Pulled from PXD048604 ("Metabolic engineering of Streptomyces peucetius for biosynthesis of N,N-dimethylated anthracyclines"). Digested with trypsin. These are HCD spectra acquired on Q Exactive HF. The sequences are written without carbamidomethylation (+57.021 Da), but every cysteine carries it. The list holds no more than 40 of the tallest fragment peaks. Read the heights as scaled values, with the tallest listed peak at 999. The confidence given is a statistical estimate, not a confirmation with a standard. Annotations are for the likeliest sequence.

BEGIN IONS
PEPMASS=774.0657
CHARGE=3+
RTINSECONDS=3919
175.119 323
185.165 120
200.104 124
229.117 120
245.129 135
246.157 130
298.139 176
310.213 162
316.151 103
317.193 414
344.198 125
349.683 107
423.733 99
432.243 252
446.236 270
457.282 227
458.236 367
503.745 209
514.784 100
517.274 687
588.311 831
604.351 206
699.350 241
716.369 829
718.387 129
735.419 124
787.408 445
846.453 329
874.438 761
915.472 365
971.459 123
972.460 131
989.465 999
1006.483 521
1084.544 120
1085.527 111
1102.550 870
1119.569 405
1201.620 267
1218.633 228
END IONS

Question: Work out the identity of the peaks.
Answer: 989.47 [y10] | 1102.55 [y11] | 588.31 [y6] | 716.37 [y7] | 874.44 [y9] | 517.27 [y5] | 1006.48 [b9] | 787.41 [y8] | 317.19 [y3] | 1119.57 [b10] | 846.45 [b8] | 175.12 [y1] | 446.24 [y4] | 1201.62 [y12] | 699.35 [y7-NH3] | 1218.63 [b11] | 457.28 [b4] | 604.35 [b5] | 298.14 [internal LDS-H2O] | 310.21 [internal PVL] | 245.13 [b2] | 972.46 [y10-H2O 13C] | 246.16 [y2] | 718.39 [b7] | 344.20 [b3] | 200.10 [internal AQ] | 971.46 [y10-H2O] | 1084.54 [y11-H2O] | 229.12 [internal LD] | 1085.53 [y11-NH3] | 349.68 [y7-H2O++] | 316.15 [internal LDS]

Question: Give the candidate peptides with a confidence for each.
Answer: FPVLFGGQCLVLDSAQAAEAAR, confident

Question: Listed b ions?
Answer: b2, b3, b4, b5, b7, b8, b9, b10 and b11.

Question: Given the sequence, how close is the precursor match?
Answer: +3.1 ppm, based on a calculated m/z of 774.0633.

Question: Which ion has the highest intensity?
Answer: At m/z 989.465 the ion is y10, which denotes the last 10 residues (DSAQAAEAAR), charge 1+.